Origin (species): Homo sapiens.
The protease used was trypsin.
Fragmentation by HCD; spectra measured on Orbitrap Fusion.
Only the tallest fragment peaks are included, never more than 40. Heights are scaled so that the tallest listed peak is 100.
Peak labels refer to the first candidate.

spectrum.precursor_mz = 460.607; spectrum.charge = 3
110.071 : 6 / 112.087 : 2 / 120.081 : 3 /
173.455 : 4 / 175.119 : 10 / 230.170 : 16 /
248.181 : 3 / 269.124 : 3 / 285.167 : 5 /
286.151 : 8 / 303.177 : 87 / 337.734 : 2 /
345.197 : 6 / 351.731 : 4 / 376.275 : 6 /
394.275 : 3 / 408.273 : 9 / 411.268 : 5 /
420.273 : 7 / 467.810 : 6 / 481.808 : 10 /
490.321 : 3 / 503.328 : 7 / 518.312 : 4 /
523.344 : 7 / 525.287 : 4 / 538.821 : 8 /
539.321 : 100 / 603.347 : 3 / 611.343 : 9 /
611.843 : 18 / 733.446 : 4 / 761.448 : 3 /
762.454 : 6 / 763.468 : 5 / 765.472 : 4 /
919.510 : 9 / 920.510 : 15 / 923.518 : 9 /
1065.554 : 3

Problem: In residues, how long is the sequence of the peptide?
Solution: Peptide length = 7 residues.

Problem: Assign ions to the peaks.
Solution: 175.119 [y1 +R]; 303.177 [y2 +Q]; 518.312 [y6^2+]; 345.197 [b1 +(+229.16)-D]; 351.731 [b2^2+ +K(+229.16)]; 408.273 [b3^2+ +L]; 481.808 [b4^2+ +F]; 539.321 [b5^2+ +D]; 603.347 [b6^2+ +Q]; 285.167 [y2-18]; 286.151 [y2-17]; 733.446 [K(+229.16)LFD internal]; 112.087 [imm R-17]; 120.081 [imm F]; 230.170 [whole tag]

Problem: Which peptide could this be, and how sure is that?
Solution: {"(+229.16)-DK(+229.16)LFDQR": "99%"}

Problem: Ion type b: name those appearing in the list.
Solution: b1, b2, b3, b4, b5 and b6.

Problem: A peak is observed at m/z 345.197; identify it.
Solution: m/z 345.197 is due to b1, that is, the first residue (D), charge 1+.

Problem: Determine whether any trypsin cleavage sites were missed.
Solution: After K2; 1 in total.

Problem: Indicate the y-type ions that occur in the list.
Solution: y1, y2 and y6.